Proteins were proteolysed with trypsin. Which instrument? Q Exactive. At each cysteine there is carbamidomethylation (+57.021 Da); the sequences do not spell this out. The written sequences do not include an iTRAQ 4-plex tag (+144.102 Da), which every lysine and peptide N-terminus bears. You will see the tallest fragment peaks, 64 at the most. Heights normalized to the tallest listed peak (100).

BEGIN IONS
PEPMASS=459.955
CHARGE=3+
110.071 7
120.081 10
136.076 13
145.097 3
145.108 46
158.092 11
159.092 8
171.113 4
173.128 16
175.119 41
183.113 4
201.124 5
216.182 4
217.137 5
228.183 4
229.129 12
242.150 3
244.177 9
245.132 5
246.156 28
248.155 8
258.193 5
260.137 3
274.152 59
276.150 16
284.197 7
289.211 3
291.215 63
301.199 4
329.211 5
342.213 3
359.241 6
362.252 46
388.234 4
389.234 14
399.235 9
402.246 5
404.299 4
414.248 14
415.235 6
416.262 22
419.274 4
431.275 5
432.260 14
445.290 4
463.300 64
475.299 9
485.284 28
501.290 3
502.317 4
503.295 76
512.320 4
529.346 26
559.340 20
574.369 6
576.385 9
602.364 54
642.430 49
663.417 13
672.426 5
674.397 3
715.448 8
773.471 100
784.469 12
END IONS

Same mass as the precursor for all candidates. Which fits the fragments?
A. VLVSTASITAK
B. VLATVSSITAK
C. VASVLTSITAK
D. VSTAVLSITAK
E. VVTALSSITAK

Choice D (VSTAVLSITAK).

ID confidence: 0.99
Fragment ions:
mz,ion
503.295,b(4)
463.300,y(3)
291.215,y(1)
602.364,b(5)
362.252,y(2)
145.108,intact tag
485.284,b(4)-H2O
173.128,int(LS-CO)
414.248,b(3)-H2O
432.260,b(3)
663.417,y(5)
784.469,b(7)-H2O
576.385,y(4)
244.177,b(1)
475.299,a(4)
715.448,b(6)
284.197,int(AVL)
574.369,a(5)
201.124,int(LS)
445.290,y(3)-H2O
183.113,int(LS-H2O)
216.182,a(1)
171.113,int(AV)